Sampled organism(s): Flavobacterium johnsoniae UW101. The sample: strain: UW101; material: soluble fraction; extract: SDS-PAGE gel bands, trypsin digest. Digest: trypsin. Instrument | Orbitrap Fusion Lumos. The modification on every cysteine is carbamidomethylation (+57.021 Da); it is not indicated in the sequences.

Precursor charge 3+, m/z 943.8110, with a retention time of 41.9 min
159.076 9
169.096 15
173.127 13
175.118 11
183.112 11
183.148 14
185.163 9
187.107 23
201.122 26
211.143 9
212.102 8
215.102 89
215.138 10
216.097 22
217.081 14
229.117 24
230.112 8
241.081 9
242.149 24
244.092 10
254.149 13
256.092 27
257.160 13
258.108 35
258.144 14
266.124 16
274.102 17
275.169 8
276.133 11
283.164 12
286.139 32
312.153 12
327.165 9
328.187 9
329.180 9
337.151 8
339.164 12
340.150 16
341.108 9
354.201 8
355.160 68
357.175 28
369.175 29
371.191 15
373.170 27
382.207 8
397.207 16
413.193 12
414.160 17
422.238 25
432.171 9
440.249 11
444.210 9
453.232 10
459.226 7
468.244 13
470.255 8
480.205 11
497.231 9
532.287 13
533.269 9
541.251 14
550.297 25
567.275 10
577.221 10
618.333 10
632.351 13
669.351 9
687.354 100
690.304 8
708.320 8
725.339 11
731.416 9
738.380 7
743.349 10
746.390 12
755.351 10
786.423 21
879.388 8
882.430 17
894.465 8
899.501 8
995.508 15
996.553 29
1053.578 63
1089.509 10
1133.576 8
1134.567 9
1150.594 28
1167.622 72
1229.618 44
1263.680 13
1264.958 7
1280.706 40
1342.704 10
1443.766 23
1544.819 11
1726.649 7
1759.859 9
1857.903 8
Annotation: 275.169 = y(2) +QK, 422.238 = y(3) +F, 550.297 = y(4) +Q, 687.354 = y(5) +H, 786.423 = y(6) +V, 899.501 = y(7) +L, 996.553 = y(8) +P, 1053.578 = y(9) +G, 1167.622 = y(10) +N, 1280.706 = y(11) +I, 1443.766 = y(12) +Y, 1544.819 = y(13) +T, 215.102 = b(2) +VD, 286.139 = b(3) +A, 373.170 = b(4) +S, 743.349 = b(7) +IQE, 257.160 = y(2)-H2O, 532.287 = y(4)-H2O, 533.269 = y(4)-NH3, 1150.594 = y(10)-NH3, 1263.680 = y(11)-NH3, 1857.903 = y(16)-NH3, 355.160 = b(4)-H2O, 468.244 = b(5)-H2O, 725.339 = b(7)-H2O, 187.107 = a(2), 258.144 = a(3), 159.076 = AS internal, 173.127 = SI-CO internal, 183.112 = SI-H2O internal, 183.148 = PL-CO internal, 201.122 = SI internal, 211.143 = PL internal, 216.097 = TN internal, 217.081 = DT internal, 229.117 = EV internal, 230.112 = QE-CO internal, 242.149 = IQ internal, 256.092 = DAS-H2O internal, 258.108 = QE internal, 266.124 = HQ internal, 274.102 = DAS internal, 276.133 = QF internal, 328.187 = VLD internal, 329.180 = SIQ internal, 339.164 = QEV-H2O internal, 357.175 = QEV internal, 371.191 = IQE internal, 382.207 = INGP internal, 413.193 = HQF internal, 432.171 = DTNT internal, 444.210 = LDTN internal, 470.255 = IQEV internal, 480.205 = TNTY internal, 541.251 = HQFQ internal
Match: VDASIQEVLDTNTYINGPLVHQFQK
Assignment confidence: very high
Mods: none
Elemental formula: C126H197N33O41
Monoisotopic mass: 2828.4345 Da
Precursor error: -8.2 ppm
Source protein: DegT/DnrJ/EryC1/StrS aminotransferase (Fjoh_1727, A5FJ51)
Protein positions: 20-44
Organism: Flavobacterium johnsoniae
Precursor neutral mass: 2828.411 Da
Order not fixed by the main ion series: V1-D2, I5-E7, V8-N12, Q24-K25